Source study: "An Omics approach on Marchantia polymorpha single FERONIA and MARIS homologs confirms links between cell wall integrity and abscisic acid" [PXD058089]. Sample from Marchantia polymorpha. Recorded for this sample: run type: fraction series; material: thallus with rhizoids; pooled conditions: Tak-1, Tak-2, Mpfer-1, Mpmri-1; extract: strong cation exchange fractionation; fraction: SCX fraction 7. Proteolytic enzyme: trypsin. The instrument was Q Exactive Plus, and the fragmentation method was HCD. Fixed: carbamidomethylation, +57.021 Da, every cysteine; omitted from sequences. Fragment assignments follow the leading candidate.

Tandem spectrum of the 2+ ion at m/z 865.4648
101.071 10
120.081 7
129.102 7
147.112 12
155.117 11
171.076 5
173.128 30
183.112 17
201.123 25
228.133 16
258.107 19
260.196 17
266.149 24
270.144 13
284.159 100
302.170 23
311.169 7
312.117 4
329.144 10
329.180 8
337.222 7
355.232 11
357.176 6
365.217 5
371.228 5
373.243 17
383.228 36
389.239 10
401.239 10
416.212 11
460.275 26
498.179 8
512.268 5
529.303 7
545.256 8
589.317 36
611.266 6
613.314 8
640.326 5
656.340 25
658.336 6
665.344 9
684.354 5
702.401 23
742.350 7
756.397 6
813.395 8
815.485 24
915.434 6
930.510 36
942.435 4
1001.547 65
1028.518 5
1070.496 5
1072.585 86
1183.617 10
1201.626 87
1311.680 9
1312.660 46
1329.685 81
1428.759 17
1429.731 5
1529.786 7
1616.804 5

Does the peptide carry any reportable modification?
No, none to report.

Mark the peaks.
ion	m/z
y1	147.112
y2	260.196
y3	389.239
y4	460.275
y5	589.317
y6	702.401
y7	815.485
y8	930.510
y9	1001.547
y10	1072.585
y11	1201.626
y12	1329.685
y12++	665.344
y13	1428.759
b2	201.123
b3	302.170
b4	401.239
b6	658.336
b9	915.434
b10	1028.518
y1-H2O	129.102
y3-H2O	371.228
y11-H2O	1183.617
y12-H2O	1311.680
y12-NH3	1312.660
y12-H2O++	656.340
y14-H2O++	756.397
b2-H2O	183.112
b3-H2O	284.159
b4-H2O	383.228
b5-NH3	512.268
b6-H2O	640.326
a2	173.128
a4	373.243
internal VQ	228.133
internal QE	258.107
internal TVQ-H2O	311.169
internal QEA	329.144
internal TVQ	329.180
internal VQE	357.176
internal STVQ	416.212
imm. Q	101.071

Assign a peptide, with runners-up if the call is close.
ISTVQEAADLIEAEIK
Est. probability: 99%
Other candidates: nothing close

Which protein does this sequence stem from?
Acyl carrier protein (AXG93_4697s1140, A0A176VNJ3), residues 116 to 131.

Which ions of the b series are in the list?
b2, b3, b4, b6, b9 and b10.

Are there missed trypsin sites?
No site was missed.